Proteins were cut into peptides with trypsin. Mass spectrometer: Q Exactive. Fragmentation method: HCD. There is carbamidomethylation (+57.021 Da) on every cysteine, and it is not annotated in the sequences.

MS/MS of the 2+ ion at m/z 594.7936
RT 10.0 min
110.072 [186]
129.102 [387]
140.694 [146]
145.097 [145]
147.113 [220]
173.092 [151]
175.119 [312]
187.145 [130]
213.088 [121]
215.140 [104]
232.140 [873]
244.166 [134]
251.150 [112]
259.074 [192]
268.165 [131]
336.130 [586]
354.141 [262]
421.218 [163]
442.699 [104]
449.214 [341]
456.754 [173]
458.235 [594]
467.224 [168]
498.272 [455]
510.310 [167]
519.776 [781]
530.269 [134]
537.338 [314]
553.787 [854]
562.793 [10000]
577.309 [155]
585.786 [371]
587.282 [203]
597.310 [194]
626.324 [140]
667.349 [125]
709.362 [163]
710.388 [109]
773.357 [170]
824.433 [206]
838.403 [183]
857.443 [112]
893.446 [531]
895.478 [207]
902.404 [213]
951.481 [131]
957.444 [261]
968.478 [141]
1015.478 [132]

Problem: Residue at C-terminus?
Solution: R = arginine.

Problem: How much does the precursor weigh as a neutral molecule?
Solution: Evaluating 2 × (m/z − 1.00728) gives 1187.573 Da.

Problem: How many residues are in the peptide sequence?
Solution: It contains 10 residues.

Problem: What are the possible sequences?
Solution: EM[Oxidation]ANLRPEGR, probability 0.99

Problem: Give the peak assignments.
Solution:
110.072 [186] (unassigned)
129.102 [387] (unassigned)
140.694 [146] (unassigned)
145.097 [145] (unassigned)
147.113 [220] (unassigned)
173.092 [151] (unassigned)
175.119 [312] (y1)
187.145 [130] (unassigned)
213.088 [121] (b2-CH4SO)
215.140 [104] (unassigned)
232.140 [873] (y2)
244.166 [134] (unassigned)
251.150 [112] (unassigned)
259.074 [192] (b2-H2O)
268.165 [131] (unassigned)
336.130 [586] (unassigned)
354.141 [262] (unassigned)
421.218 [163] (unassigned)
442.699 [104] (unassigned)
449.214 [341] (unassigned)
456.754 [173] (y8 2+)
458.235 [594] (y4)
467.224 [168] (unassigned)
498.272 [455] (y9-CH4SO 2+)
510.310 [167] (unassigned)
519.776 [781] (unassigned)
530.269 [134] (y9 2+)
537.338 [314] (unassigned)
553.787 [854] (unassigned)
562.793 [10000] (prec-CH4SO 2+)
577.309 [155] (unassigned)
585.786 [371] (prec-H2O 2+)
587.282 [203] (unassigned)
597.310 [194] (y5-NH3)
626.324 [140] (unassigned)
667.349 [125] (b6-CH4SO)
709.362 [163] (unassigned)
710.388 [109] (y6-NH3)
773.357 [170] (unassigned)
824.433 [206] (y7-NH3)
838.403 [183] (unassigned)
857.443 [112] (unassigned)
893.446 [531] (b8-CH4SO)
895.478 [207] (y8-NH3)
902.404 [213] (unassigned)
951.481 [131] (unassigned)
957.444 [261] (b8)
968.478 [141] (unassigned)
1015.478 [132] (unassigned)